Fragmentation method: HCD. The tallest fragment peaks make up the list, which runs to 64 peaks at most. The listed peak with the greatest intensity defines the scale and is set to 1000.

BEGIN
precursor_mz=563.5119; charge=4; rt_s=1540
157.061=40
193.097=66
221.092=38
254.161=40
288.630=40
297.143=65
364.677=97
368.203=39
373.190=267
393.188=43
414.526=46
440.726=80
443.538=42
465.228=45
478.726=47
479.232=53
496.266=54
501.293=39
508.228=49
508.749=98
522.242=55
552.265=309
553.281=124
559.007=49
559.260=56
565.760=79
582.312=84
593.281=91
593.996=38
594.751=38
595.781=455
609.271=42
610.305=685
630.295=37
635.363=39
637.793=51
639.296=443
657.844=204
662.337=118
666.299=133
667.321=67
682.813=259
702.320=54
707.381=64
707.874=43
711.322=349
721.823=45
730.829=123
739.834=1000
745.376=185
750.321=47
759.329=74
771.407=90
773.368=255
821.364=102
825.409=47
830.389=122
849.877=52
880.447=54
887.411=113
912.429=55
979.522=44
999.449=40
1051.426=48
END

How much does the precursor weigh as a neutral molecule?
Using (m/z − 1.00728) × 4, the mass is 2250.018 Da.

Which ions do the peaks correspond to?
| m/z | ion |
|---|---|
| 465.228 | y8++ |
| 508.749 | y9++ |
| 552.265 | y10++ |
| 595.781 | y11++ |
| 639.296 | y12++ |
| 682.813 | y13++ |
| 711.322 | y14++ |
| 739.834 | y15++ |
| 821.364 | y16++ |
| 849.877 | y17++ |
| 254.161 | b2 |
| 368.203 | b3 |
| 496.266 | b4 |
| 553.281 | b5 |
| 610.305 | b6 |
| 773.368 | b7 |
| 830.389 | b8 |
| 887.411 | b9 |
| 662.337 | y6-NH3 |
| 912.429 | y8-NH3 |
| 630.295 | y12-H2O++ |
| 702.320 | y14-H2O++ |
| 730.829 | y15-H2O++ |
| 479.232 | b4-NH3 |
| 593.281 | b6-NH3 |
| 297.143 | b6-NH3++ |
| 609.271 | b13-H2O++ |
| 582.312 | a6 |
| 745.376 | a7 |
| 559.007 | parent-H2O++++ |
| 193.097 | int(GY-CO) |
| 221.092 | int(GY) |
| 559.260 | parent-H2O++++ iso1 |

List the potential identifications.
PRNQGGYGGSSSSSSYGSGRRF, high, 99%

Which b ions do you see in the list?
b2, b3, b4, b5, b6, b7, b8 and b9.

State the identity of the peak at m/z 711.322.
mz=711.322; ion=y14++; description=the last 14 residues (GSSSSSSYGSGRRF), charge 2+